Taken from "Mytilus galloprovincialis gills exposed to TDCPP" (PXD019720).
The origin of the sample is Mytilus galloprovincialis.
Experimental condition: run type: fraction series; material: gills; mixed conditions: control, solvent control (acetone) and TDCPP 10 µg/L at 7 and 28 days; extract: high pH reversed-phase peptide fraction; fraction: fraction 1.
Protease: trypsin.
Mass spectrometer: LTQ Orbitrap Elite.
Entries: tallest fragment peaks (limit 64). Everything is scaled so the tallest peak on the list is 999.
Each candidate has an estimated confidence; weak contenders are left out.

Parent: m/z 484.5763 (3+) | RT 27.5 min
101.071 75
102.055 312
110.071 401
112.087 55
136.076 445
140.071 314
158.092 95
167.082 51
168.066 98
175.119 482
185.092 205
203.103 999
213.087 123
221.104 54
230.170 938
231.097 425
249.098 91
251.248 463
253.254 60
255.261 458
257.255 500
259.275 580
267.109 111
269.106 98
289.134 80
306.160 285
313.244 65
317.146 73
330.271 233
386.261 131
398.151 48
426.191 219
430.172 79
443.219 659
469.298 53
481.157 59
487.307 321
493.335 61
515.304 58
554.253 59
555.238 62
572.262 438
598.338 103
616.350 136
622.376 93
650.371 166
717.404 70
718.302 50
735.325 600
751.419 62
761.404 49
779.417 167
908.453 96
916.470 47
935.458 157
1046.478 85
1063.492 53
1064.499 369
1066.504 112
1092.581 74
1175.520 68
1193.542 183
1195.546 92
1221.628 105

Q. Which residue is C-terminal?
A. R, arginine.

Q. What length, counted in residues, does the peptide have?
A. Residues: 9.

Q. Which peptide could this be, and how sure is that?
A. TEEK(+229.16)YEHMR
How sure: almost certain

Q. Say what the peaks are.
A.
102.06: imm E
110.07: imm H
112.09: imm R-NH3
136.08: imm Y
158.09: y1-NH3
175.12: y1
203.10: a2
213.09: b2-H2O
230.17: cleaved tag
231.10: b2
249.10: internal EH-H2O
267.11: internal EH
269.11: internal HM
289.13: y2-NH3
306.16: y2
398.15: internal EHM
426.19: y3-NH3
430.17: internal YEH
443.22: y3
469.30: internal EK(+229.16)-H2O
487.31: internal EK(+229.16)
554.25: y4-H2O
555.24: y4-NH3
572.26: y4
598.34: internal EEK(+229.16)-H2O
616.35: internal EEK(+229.16)
650.37: internal EK(+229.16)Y
717.40: b4
718.30: y5-NH3
735.33: y5
779.42: internal EEK(+229.16)Y
1092.58: y6
1221.63: y7

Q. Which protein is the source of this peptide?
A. Tropomyosin (MGAL_10B038529, A0A8B6F9D9), residues 179 to 187.